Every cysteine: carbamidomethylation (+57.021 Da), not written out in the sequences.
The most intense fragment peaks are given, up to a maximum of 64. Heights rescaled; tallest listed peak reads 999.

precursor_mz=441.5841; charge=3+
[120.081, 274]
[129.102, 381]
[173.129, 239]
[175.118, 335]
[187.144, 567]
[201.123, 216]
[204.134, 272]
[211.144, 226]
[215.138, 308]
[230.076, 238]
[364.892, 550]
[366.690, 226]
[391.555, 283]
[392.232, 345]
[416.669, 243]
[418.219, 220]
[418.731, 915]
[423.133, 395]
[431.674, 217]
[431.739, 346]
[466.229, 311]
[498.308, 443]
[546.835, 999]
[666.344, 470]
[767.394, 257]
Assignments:
175.12 → y1
392.23 → y8²⁺
498.31 → y10²⁺
546.84 → y11²⁺
364.89 → y11³⁺
230.08 → b2
Leading candidate: DNPLVIRGPGAGR isolated at M+1
Probability correct: 85%
Also possible: n/a
Modified residues: none
Monoisotopic mass: 1320.7262 Da
Backbone bonds with an ion: 4 of 12
Measured neutral mass: 1321.730 Da (M+1 peak)
Residues whose order the peaks leave open: D1-N2, L4-V5, I6-G12

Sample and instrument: Proteins briefly run into SDS-PAGE, excised as a single band, trypsin-digested; peptides analysed by LC-MS/MS on an Orbitrap Astral. Conditions of this sample: material: biological traces on historical clothing; extract: SDS-PAGE single band, trypsin digest. The proteins underwent trypsin digestion. Spectra from Orbitrap Astral.